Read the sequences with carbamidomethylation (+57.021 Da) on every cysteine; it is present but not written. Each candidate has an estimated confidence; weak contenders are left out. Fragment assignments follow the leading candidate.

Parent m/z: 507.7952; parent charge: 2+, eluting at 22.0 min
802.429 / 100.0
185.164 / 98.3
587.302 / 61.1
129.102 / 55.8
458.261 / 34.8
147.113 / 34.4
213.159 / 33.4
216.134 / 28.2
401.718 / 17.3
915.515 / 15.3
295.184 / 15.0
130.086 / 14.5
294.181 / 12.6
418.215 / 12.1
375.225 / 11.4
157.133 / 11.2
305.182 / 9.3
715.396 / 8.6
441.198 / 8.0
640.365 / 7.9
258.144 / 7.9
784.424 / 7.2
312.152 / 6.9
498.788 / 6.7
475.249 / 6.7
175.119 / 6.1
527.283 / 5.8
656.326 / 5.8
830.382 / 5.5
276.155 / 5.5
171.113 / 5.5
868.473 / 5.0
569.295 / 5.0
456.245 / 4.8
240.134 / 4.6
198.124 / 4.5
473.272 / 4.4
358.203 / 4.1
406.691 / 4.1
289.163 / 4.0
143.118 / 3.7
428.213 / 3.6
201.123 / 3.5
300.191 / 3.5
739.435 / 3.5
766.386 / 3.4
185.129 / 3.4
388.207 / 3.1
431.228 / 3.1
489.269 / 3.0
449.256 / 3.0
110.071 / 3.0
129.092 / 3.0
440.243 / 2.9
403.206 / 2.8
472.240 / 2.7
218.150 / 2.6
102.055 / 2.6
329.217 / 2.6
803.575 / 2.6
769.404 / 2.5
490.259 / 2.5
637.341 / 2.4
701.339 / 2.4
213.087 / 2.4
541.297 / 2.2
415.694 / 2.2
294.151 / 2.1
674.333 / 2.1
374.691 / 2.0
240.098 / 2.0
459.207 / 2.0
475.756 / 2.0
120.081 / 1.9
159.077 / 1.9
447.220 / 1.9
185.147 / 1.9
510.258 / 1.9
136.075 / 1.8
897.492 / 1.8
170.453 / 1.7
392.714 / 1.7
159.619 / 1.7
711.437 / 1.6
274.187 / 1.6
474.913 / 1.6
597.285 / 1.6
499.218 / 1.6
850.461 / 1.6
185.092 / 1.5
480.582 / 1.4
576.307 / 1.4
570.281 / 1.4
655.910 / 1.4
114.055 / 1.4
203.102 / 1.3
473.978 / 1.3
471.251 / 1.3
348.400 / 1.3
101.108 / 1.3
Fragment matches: y1 +K 147.113; y2 +E 276.155; y3 +V 375.225; y5 +PD 587.302; y6 +K 715.396; y6^2+ 358.203; y7 +S 802.429; y7^2+ 401.718; y8 +L 915.515; y8^2+ 458.261; b2 +VL 213.159; b3 +S 300.191; b6 +KPD 640.365; b7 +V 739.435; b8 +E 868.473; y1-H2O 129.102; y1-NH3 130.086; y2-H2O 258.144; y4-H2O 472.240; y5-H2O 569.295; y5-NH3 570.281; y7-H2O 784.424; y7-H2O^2+ 392.714; y8-H2O^2+ 449.256; b8-H2O 850.461; a2 185.164; a7 711.437; prec-H2O^2+ 498.788; internal PD-CO 185.092; internal SK-H2O 198.124; internal LS 201.123; internal PD 213.087; internal SK 216.134; internal PDV 312.152; internal LSK 329.217; internal SKPD 428.213; internal PDVE 441.198; Imm-K 101.108; Imm-E 102.055
Putative IDs:
1. VLSKPDVEK (confidence 0.99)
Modified residues: none
Theoretical neutral mass: 1013.5757 Da
Explained intensity: 74%
Source protein: Prohibitin (AXG93_673s1370, A0A176WIB1)
Protein's organism: Marchantia polymorpha
Residues the ladder does not order: P5-D6

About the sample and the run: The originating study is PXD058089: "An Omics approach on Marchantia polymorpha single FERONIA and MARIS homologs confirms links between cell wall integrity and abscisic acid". Sample: Marchantia polymorpha. Conditions of this sample: run type: fraction series; material: thallus with rhizoids; pooled conditions: Tak-1, Tak-2, Mpfer-1, Mpmri-1; extract: strong cation exchange fractionation; fraction: SCX fraction 7. The peptides result from digestion with trypsin. The spectra come from Q Exactive Plus, and fragmentation was by HCD.